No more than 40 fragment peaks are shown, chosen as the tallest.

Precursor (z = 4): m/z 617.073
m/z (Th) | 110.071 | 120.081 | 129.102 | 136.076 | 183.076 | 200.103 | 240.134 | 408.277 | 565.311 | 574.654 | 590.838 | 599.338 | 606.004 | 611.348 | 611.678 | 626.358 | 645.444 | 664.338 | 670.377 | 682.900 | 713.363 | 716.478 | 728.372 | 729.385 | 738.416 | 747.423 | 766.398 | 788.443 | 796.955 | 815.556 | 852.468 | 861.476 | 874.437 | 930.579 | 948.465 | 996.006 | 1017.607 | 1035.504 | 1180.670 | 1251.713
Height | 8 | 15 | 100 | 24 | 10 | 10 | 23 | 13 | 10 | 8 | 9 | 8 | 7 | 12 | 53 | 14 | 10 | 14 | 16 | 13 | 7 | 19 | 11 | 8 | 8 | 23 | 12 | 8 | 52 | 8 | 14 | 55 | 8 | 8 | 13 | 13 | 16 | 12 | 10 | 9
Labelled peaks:
immonium F	120.081
immonium Y	136.076
b2-NH3	183.076
b2	200.103
y4	565.311
y16 3+	664.338
y17 3+	713.363
y5	728.372
y12 2+	766.398
y7	948.465
y16 2+	996.006
Match: AQKFPFNTPKTKEGYYYRQV, probability 0.90
Modified residues: none | Elemental formula: C116H169N29O31 | Calculated monoisotopic mass: 2464.2539 Da | Bond coverage: 7 of 19 | Organism: Homo sapiens | Neutral mass: 2464.263 Da | Residues the ladder does not order: A1-Q2, P5-T8, P9-E13, G14-Y15, Y17-V20
Likely interfering peptide: KEVEIAYSDVAKRLTK, 3+, precursor 617.35. Ions: b5 599.338, y5 645.444, b6 670.377, y6 716.478, y8 930.579, y9 1017.607, b9 1035.504, y10 1180.670, y11 1251.713

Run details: Species listed for the study: Escherichia coli and Homo sapiens. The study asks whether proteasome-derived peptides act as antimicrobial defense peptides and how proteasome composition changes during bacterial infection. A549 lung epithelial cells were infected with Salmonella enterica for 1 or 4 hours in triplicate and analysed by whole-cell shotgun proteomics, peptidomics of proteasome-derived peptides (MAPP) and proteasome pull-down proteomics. Conditions of this sample: strain: A549; material: cells. Enzyme field: none; sample not digested. How were the spectra acquired? On Orbitrap Exploris 480, using HCD.